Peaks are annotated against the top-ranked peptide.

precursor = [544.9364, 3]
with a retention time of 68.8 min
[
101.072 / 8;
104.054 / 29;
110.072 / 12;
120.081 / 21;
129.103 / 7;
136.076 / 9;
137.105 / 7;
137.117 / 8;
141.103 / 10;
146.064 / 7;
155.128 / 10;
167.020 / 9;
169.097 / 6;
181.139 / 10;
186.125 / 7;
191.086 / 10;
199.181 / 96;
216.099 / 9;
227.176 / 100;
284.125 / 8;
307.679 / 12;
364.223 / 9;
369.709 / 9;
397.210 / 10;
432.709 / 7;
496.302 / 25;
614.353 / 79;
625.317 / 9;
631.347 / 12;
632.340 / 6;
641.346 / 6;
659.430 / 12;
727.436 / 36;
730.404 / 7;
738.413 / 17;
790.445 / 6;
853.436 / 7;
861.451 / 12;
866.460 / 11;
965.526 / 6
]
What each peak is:
* 155.128 = y1
* 625.317 = y5
* 866.460 = y7
* 965.526 = y8
* 137.117 = y1-H2O
* 191.086 = a2
* 101.072 = immonium Q
* 104.054 = immonium M
* 110.072 = immonium H
* 120.081 = immonium F
Leading candidate: MSNTSFVIQHFADK(+8)
Conf.: about even
Not ruled out: -
Neutral mass: 1631.787 Da

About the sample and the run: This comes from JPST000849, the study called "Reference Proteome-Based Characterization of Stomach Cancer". Origin (species): Homo sapiens. The sample: strain: SNU-16; material: cells; health: stomach cancer; fraction: fraction 6. Proteins were subjected to digestion with trypsin. The spectra come from Q Exactive, and fragmentation was by HCD.